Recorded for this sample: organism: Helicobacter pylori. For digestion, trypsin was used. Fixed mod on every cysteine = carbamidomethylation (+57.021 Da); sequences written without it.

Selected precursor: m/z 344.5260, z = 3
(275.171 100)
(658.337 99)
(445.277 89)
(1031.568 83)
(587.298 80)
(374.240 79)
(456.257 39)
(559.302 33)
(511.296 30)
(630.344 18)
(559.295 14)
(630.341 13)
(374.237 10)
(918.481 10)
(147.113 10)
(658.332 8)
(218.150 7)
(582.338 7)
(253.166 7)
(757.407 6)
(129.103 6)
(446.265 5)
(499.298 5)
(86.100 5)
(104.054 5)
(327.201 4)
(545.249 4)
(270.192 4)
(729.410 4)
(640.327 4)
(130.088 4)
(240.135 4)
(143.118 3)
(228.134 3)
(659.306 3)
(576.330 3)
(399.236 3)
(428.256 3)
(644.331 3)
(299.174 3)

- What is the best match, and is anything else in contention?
  1. IREGMAVGAK | 0.99

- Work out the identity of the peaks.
  y(1)+ (147.113), y(2)+ (218.150), y(3)+ (275.171), y(4)+ (374.240), y(5)+ (445.277), y(9)+ (918.481), b(2)+ (270.192), b(3)+ (399.236), b(4)+ (456.257), b(5)+ (587.298), b(6)+ (658.332), b(7)+ (757.407), y(1)-H2O+ (129.103), y(1)-NH3+ (130.088), y(6)-NH3+ (559.295), b(2)-NH3+ (253.166), b(6)-H2O+ (640.327), a(5)+ (559.302), a(6)+ (630.341), a(7)+ (729.410), prec+ (1031.568), internal AVG (228.134), internal AVGA (299.174), immonium M (104.054)

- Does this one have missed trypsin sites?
  After R2; 1 in total.

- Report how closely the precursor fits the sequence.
  The calculated m/z equals 344.5271; accordingly, the error equals -3.1 ppm.

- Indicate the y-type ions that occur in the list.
  y1, y2, y3, y4, y5 and y9.